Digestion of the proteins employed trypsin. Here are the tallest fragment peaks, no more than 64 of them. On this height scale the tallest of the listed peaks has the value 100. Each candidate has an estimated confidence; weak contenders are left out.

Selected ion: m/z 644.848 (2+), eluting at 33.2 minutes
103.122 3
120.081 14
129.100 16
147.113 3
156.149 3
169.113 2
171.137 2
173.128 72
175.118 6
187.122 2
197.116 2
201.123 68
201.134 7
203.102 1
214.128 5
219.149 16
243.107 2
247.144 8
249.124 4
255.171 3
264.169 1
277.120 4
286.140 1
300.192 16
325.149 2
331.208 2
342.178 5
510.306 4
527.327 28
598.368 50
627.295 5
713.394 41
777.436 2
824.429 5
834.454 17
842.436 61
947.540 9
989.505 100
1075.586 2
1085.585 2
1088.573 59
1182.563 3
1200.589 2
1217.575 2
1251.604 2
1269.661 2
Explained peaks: y(1) at 175.12, y(3) at 331.21, y(5) at 527.33, y(6) at 598.37, y(7) at 713.39, y(8) at 842.44, y(9) at 989.51, y(10) at 1088.57, b(2) at 201.12, b(3) at 300.19, y(5)-NH3 at 510.31, y(8)-H2O at 824.43, a(2) at 173.13, internal-VF-CO at 219.15, internal-VF at 247.14, internal-FE-CO at 249.12, internal-FE at 277.12, Imm-F at 120.08
Leading candidate: TVVFEDAPVGVR (0.99)
Monoisotopic mass: 1287.6823 Da
Intensity explained: 84%
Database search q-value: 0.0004
Order not fixed by the main ion series: T1-V2, P8-V9, G10-V11